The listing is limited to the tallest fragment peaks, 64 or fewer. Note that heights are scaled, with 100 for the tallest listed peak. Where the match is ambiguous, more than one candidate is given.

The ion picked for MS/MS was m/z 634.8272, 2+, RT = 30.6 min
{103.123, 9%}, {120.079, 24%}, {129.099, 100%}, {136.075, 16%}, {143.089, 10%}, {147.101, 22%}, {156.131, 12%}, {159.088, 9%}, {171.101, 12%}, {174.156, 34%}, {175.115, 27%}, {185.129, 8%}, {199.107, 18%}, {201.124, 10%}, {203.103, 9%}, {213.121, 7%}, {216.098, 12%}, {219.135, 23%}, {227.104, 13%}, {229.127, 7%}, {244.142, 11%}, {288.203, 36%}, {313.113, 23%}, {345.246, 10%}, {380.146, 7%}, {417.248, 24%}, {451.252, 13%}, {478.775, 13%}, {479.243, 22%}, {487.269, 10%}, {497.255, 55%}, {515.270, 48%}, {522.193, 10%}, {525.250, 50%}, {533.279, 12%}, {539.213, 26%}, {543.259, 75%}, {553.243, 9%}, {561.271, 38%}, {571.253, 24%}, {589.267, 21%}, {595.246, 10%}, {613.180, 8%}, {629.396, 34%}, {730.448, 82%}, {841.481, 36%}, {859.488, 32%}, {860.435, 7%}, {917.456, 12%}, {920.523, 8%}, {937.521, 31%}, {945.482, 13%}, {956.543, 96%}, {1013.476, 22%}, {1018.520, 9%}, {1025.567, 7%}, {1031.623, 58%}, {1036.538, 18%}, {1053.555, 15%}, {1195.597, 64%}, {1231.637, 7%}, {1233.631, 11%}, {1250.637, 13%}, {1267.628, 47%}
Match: TNN[Ammonia-loss]PETLVELR (prob. 0.90)
Calculated mass: 1267.6408 Da
Precursor mass error: -0.8 ppm
Backbone bonds with an ion: 7 of 10
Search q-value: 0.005
Fragment ions: 288.203 y2 +LR; 417.248 y3 +E; 629.396 y5 +LV; 730.448 y6 +T; 859.488 y7 +E; 956.543 y8 +P; 478.775 y8++; 1053.555 y9 +N[Ammonia-loss]; 216.098 b2 +TN; 313.113 b3 +N[Ammonia-loss]; 539.213 b5 +PE; 841.481 y7-H2O; 1036.538 y9-NH3

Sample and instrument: Protease used: trypsin.